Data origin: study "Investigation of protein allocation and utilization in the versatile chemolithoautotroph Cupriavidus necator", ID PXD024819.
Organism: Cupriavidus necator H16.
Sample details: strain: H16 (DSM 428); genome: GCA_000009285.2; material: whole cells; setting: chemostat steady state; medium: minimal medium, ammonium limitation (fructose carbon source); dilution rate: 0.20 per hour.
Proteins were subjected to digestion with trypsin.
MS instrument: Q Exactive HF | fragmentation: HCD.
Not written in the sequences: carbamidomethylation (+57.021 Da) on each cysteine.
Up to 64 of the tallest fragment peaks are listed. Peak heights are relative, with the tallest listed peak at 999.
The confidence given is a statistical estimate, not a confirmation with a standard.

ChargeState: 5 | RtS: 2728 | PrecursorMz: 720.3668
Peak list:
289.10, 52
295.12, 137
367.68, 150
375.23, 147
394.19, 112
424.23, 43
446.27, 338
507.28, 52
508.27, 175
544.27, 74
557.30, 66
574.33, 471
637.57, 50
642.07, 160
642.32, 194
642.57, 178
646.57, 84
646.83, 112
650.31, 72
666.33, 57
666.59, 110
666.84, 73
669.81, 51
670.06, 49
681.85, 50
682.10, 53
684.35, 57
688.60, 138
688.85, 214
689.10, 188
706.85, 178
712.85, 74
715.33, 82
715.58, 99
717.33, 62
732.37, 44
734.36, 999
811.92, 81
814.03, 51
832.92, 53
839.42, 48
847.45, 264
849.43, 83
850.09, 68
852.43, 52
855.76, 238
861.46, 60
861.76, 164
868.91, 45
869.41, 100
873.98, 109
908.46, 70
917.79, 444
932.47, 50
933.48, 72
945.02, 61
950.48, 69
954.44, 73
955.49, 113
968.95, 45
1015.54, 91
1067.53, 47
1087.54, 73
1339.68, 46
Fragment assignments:
int(CQ) 289.10
b2 295.12
y6 2+ 367.68
y3 375.23
b3 394.19
y7 2+ 424.23
y4 446.27
b4 507.28
y9 2+ 508.27
b10 2+ 544.27
y5-NH3 557.30
y5 574.33
b12 2+ 650.31
b13 2+ 706.85
y6-NH3 717.33
y6 734.36
b15 2+ 811.92
y7 847.45
b8 849.43
b16 2+ 861.46
b24 3+ 861.76
b26 3+ 917.79
b9-H2O 932.47
b9 950.48
b27 3+ 955.49
y9 1015.54
b10 1087.54
Hits: {"[+26.0157]-HMVLAAAETHPDIPIVLHQDHGSSPAICQASIR": 0.80, "anything else": 0.20}
Neutral mass: 3596.798 Da